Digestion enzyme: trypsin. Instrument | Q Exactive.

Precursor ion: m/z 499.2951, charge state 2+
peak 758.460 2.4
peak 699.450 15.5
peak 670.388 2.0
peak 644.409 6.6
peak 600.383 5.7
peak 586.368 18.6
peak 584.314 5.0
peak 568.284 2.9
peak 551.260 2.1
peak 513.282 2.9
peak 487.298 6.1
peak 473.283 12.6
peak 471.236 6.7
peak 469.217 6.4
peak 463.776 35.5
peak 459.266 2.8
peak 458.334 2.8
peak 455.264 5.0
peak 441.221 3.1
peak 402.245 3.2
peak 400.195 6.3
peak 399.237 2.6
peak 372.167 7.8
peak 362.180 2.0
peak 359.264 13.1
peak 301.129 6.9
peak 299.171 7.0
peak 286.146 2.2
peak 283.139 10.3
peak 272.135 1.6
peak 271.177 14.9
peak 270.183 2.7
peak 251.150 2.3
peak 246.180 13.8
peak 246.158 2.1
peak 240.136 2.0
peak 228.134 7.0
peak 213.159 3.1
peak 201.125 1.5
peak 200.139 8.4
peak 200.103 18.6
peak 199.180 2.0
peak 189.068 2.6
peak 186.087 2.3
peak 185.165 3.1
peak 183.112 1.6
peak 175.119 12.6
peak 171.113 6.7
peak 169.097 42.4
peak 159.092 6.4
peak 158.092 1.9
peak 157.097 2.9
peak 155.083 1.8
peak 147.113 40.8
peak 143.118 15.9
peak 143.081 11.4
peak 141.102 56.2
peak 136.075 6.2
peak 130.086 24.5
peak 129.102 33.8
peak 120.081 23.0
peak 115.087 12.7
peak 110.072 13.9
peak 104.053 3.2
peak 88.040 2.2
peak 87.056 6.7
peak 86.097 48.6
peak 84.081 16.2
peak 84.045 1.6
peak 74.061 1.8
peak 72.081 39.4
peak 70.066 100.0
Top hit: APANWVLVK
Confidence in the match: 0.99
Next best: none close
Theoretical neutral mass: 996.5757 Da | Precursor error: -0.0 ppm | Intensity explained: 68% | Bonds covered: 8 of 8 | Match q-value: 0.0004
Ions assigned:
147.11 → y1
246.18 → y2
359.26 → y3
458.33 → y4
644.41 → y5
758.46 → y6
463.78 → y8++
169.10 → b2
240.14 → b3
129.10 → y1-H2O
130.09 → y1-NH3
455.26 → y8-NH3++
141.10 → a2
158.09 → AN-CO internal
185.17 → VL-CO internal
186.09 → AN internal
213.16 → VL internal
283.14 → PAN internal
301.13 → NW internal
372.17 → ANW internal
399.24 → WVL internal
400.20 → NWV internal
469.22 → PANW internal
471.24 → ANWV internal
513.28 → NWVL internal
568.28 → PANWV internal
70.07 → Imm-P
72.08 → Imm-V
84.08 → Imm-K-NH3
86.10 → Imm-L/I
87.06 → Imm-N
159.09 → Imm-W